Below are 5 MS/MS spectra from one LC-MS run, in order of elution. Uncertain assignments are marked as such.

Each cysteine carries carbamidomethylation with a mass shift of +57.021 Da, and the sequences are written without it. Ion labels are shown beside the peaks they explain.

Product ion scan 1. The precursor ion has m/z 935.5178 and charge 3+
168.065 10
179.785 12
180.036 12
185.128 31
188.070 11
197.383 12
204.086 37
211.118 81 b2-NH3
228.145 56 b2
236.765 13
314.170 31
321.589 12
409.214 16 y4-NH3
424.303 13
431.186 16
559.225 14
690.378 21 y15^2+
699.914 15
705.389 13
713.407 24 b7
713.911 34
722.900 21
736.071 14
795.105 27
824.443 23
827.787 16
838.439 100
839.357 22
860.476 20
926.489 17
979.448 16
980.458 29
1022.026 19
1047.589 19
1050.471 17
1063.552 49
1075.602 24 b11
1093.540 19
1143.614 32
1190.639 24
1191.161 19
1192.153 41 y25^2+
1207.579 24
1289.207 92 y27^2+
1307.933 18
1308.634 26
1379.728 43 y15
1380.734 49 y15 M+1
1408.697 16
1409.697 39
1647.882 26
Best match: ARPPPPPPPPAPPRPPPAAPSPPAAPGPR (60%); else other (40%)

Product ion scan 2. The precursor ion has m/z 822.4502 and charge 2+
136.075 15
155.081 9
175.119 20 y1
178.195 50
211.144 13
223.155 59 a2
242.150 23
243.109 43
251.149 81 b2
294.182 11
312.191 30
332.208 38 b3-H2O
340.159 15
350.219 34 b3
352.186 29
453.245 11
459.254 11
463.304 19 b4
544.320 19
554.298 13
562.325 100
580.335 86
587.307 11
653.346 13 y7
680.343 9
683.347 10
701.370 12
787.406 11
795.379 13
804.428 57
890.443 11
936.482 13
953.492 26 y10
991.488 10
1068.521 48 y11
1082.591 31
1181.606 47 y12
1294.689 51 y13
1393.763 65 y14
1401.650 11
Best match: HLVLLDTAQAAAAGHR (90%)

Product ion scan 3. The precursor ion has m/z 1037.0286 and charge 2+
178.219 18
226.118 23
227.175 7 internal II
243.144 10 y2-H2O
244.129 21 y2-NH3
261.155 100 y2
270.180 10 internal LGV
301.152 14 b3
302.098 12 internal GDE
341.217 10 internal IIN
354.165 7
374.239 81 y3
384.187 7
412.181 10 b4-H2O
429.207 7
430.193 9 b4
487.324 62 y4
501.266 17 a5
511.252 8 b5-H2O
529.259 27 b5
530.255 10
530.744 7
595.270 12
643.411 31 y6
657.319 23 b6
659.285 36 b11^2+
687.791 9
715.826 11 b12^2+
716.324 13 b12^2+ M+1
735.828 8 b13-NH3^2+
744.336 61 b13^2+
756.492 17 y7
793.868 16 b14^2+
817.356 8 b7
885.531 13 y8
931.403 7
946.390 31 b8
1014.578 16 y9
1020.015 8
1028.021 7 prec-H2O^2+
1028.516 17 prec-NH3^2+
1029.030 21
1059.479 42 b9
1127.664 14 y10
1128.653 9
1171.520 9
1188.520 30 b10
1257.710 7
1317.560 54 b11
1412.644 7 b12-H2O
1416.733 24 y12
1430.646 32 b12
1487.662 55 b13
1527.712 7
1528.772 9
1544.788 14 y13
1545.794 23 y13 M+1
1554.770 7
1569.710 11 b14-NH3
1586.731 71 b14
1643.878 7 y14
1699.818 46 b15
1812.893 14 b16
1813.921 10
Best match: KGDEVQCEIEELGVIINK (99%)

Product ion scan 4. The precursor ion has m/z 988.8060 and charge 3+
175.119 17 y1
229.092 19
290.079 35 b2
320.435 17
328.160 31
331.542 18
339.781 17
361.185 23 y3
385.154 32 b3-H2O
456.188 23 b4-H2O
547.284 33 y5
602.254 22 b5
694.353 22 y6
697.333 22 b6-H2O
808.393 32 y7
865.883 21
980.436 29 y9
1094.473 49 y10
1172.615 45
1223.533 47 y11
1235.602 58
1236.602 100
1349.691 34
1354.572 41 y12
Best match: ECIAQLPLKLESEVMENGDNFSVGER (90%)

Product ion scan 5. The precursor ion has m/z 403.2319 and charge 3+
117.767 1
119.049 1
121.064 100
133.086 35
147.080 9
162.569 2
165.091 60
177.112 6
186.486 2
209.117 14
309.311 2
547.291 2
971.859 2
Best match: GPVVSLWPAPGK (60%); else other (40%)

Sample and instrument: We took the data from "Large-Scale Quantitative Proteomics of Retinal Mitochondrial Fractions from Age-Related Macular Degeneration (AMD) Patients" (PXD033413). The sample comes from Homo sapiens. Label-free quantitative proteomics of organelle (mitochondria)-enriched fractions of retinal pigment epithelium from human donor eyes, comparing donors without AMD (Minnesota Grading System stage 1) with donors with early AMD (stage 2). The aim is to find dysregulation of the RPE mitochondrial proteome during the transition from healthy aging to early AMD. Conditions of this sample: material: retinal pigment epithelium, organelle-enriched fraction; clinical group: early AMD (Minnesota Grading System stage 2). The digest was prepared with trypsin. Which instrument? Orbitrap Fusion Lumos.